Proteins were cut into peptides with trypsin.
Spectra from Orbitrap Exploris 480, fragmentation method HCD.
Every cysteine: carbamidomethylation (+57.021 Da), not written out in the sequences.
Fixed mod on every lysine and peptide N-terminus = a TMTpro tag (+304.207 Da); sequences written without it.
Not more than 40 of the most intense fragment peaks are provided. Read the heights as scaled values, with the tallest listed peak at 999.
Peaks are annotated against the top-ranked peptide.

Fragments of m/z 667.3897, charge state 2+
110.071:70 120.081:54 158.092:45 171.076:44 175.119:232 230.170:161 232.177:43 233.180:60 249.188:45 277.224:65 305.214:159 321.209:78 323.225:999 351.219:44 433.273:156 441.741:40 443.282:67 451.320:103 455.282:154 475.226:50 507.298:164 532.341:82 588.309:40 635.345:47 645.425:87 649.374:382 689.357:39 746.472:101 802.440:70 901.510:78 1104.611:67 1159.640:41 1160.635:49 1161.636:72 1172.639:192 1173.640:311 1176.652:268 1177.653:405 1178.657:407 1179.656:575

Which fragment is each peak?
y1 +R at 175.119 | y4 +GNE at 475.226 | y5 +I at 588.309 | y6 +T at 689.357 | y7 +I at 802.440 | y8 +V at 901.510 | b1 +Q at 433.273 | b2 +V at 532.341 | b3 +I at 645.425 | b4 +T at 746.472 | y1-NH3 at 158.092 | tag ion at 305.214

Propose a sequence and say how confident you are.
QVITIGNER, 0.99

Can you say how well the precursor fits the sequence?
Error in ppm: -2.8 (calculated m/z 667.3916).

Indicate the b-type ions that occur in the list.
b1, b2, b3 and b4.